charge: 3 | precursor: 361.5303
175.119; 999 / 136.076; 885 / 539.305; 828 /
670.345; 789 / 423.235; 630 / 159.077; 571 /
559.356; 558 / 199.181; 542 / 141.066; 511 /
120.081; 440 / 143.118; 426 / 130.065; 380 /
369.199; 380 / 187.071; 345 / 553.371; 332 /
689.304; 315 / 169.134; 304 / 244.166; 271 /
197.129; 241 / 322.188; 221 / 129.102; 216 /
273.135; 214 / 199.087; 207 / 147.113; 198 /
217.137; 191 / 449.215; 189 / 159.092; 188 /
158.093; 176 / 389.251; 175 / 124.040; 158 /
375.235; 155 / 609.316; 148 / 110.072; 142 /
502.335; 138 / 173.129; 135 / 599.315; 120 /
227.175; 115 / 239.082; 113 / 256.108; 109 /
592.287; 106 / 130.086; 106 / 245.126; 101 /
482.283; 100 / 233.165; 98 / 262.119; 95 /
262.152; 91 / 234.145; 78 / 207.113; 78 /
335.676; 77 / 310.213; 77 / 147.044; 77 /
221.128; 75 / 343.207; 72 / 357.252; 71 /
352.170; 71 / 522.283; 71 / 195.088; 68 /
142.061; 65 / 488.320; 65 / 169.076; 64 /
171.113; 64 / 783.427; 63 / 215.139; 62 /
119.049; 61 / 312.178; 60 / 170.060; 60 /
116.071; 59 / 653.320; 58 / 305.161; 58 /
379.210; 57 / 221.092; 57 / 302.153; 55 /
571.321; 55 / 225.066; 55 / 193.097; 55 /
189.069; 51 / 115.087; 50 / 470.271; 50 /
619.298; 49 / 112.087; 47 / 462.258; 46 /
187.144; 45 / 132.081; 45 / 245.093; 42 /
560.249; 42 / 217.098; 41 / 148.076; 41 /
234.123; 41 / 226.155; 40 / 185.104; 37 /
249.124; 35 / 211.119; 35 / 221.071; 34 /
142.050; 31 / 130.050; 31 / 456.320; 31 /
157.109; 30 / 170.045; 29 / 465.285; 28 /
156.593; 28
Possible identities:
#1 GELIMGIGHR (99%)
Error: -1.1 ppm
Explained intensity: 30%
Fragment matches:
y1	175.119
y2	312.178
y2++	156.593
y3	369.199
y3++	185.104
y4	482.283
y5	539.305
y6	670.345
y6++	335.676
y7	783.427
b2	187.071
y1-H2O	157.109
y1-NH3	158.093
y3-NH3	352.170
y5-NH3	522.283
y6-NH3	653.320
a2	159.077
internal IMG	302.153
Imm-H	110.072
Imm-R-NH3	112.087

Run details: Species in the dataset: Spodoptera frugiperda and Trichoplusia ni. Digestion of the proteins employed trypsin. Where isotope peaks gave a fragment's charge, it was converted to its singly charged m/z.